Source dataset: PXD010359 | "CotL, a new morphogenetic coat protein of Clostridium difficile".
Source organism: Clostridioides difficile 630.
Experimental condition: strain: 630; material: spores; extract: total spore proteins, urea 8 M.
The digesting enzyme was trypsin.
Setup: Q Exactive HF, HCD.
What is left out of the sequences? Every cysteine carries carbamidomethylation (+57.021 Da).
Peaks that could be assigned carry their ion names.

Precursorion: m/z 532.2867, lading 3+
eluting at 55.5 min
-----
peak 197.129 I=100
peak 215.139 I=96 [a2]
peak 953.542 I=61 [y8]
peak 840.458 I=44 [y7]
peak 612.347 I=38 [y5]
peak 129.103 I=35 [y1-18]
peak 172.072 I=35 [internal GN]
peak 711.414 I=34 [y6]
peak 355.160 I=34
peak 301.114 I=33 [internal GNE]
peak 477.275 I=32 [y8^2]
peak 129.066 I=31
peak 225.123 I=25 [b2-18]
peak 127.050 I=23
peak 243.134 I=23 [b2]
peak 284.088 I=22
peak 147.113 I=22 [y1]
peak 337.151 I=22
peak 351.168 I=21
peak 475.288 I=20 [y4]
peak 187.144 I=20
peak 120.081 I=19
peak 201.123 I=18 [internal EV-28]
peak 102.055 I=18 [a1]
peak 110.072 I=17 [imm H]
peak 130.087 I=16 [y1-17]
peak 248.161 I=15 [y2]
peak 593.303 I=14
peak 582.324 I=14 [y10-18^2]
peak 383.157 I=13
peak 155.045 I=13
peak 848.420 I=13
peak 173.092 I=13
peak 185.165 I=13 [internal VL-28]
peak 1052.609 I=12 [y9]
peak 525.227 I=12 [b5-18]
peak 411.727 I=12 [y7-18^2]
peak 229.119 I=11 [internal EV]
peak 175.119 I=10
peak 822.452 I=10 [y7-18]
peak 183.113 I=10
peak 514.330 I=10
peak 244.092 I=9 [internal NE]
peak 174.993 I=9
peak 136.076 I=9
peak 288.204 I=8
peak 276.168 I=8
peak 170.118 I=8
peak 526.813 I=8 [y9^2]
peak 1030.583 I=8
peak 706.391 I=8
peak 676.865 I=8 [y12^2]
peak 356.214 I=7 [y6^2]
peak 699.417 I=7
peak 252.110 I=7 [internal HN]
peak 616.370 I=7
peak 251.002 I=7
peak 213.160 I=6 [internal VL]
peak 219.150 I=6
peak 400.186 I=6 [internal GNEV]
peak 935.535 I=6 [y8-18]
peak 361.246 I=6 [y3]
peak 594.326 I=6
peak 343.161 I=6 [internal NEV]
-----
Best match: EIGNEVLEVHNLTK
Conf.: 99%
Modifications: none | Formula: C69H115N19O24 | Error: +1.3 ppm | Bond coverage: 10 of 13 | Taxon: Clostridioides difficile